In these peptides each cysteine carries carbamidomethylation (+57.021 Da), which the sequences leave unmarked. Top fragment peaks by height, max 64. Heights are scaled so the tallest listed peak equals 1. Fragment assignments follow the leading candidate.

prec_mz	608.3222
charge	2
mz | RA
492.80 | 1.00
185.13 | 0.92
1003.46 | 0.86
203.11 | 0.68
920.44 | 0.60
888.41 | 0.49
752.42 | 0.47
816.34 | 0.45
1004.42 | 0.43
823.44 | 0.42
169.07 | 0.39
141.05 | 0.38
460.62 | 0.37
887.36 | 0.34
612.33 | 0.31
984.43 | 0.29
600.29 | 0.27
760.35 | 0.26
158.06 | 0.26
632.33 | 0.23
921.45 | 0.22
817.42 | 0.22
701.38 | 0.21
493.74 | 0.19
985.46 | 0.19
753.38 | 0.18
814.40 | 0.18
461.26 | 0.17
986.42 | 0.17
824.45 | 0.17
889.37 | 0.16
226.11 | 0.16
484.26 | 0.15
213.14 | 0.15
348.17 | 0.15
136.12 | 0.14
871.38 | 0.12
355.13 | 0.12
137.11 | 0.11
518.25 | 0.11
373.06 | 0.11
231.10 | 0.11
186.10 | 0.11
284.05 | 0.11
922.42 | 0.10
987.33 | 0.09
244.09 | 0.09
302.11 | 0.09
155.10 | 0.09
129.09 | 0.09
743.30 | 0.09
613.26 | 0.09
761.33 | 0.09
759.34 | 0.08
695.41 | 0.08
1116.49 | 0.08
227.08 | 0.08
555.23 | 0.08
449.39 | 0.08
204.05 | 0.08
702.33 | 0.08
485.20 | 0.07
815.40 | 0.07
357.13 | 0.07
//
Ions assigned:
348.17 → y2
461.26 → y3
518.25 → y4
632.33 → y5
760.35 → y6
888.41 → y7
1003.46 → y8
1116.49 → y9
213.14 → b2
871.38 → y7-NH3
185.13 → y1 or a2
136.12 → imm. Y
761.33 → y6 isotope
889.37 → y7 isotope
1004.42 → y8 isotope
Call: VIDQQNGLYR[+10.0083] (confidence 99%)
Modified residues: a heavy SILAC label on R10; Monoisotopic mass: 1214.6283 Da; Matched intensity: 30%; Bond coverage: 8 of 9; Protein's organism: Homo sapiens; Residues the ladder does not order: Y9-R10

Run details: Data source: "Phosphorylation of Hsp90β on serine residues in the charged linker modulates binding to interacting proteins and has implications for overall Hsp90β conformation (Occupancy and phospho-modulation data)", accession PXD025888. The sample was prepared from Homo sapiens. Hsp90β immunopurified, SDS-PAGE, trypsin/LysC digestion, SILAC heavy reference mixed 1:1; or miST digestion with TiO2 phosphopeptide enrichment. Orbitrap Fusion, nanoLC C18, PRM or DDA. The experiment used Orbitrap Fusion as its mass spectrometer. The fragment scans are low resolution (about ±0.5 m/z).